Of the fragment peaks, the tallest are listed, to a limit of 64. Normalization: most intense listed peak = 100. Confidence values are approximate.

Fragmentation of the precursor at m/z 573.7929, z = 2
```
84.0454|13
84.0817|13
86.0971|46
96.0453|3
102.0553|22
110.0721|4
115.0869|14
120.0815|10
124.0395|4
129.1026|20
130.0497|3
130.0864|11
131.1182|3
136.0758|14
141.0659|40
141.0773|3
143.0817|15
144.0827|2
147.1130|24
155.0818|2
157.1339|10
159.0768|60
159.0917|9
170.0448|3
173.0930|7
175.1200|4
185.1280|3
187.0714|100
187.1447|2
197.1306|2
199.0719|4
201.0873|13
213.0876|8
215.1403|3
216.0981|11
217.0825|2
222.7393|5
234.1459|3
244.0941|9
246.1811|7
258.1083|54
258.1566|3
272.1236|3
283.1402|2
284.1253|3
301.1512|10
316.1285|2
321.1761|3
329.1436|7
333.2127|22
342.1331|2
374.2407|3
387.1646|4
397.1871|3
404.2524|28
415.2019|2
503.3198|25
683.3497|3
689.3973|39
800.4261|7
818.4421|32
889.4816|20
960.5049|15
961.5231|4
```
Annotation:
  147.1130 y1
  246.1811 y2
  333.2127 y3
  404.2524 y4
  503.3198 y5
  689.3973 y6
  818.4421 y7
  889.4816 y8
  960.5049 y9
  187.0714 b2
  258.1083 b3
  329.1436 b4
  129.1026 y1-H2O
  130.0864 y1-NH3
  800.4261 y7-H2O
  159.0768 a2
  301.1512 a4
  115.0869 internal AA-CO
  143.0817 internal AA
  173.0930 internal EA-CO
  201.0873 internal EA
  272.1236 internal EAA
  316.1285 internal EW
  387.1646 internal AEW
  84.0454 Imm-E-H2O
  84.0817 Imm-K-NH3
  102.0553 Imm-E
  159.0917 Imm-W
Assignment: GEAAEWVASVK (firm)
Elemental formula: C51H79N13O17
Precursor error: -0.4 ppm
Share of listed intensity explained: 72%
Bonds covered: 9 of 10
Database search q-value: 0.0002
Taxon: Verticillium dahliae
Residues whose order the peaks leave open: G1-E2

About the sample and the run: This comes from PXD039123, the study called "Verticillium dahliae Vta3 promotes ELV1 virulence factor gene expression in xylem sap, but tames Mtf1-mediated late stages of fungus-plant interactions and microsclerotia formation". The biological source of the sample is Verticillium dahliae JR2. Recorded for this sample: strain: JR2; material: mycelium; medium: potato dextrose medium; time: 5 days growth; extract: GFP-Trap pull-down eluate. Protease used: trypsin. Data acquired on Q Exactive HF. Fragment m/z values are singly charged equivalents where a charge could be assigned, and as recorded otherwise.